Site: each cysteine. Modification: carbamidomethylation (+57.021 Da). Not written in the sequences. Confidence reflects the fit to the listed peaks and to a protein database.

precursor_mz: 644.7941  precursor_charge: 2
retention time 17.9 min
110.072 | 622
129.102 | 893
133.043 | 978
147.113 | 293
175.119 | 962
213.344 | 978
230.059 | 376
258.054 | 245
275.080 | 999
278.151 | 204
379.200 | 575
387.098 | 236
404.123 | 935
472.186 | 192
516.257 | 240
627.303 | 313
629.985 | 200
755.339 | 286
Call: CNELQQHTMK (prob. 99%)
PTMs: only the fixed ones
Formula: C51H85N17O18S2
Precursor error: +2.8 ppm
Explained intensity: 68%
Backbone bonds with an ion: 6 of 9
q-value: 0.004
Protein match: Uncharacterized protein (DPMN_167084, A0A9D4EY43)
Ions assigned:
- 110.072: immonium H
- 129.102: y1-H2O
- 133.043: a1
- 147.113: y1
- 258.054: b2-NH3
- 275.080: b2
- 278.151: y2
- 379.200: y3
- 387.098: b3-NH3
- 404.123: b3
- 516.257: y4
- 755.339: y6-NH3

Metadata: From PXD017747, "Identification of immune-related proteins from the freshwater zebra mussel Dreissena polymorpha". The biological material was derived from Dreissena polymorpha. Digest: trypsin. Run on Q Exactive HF.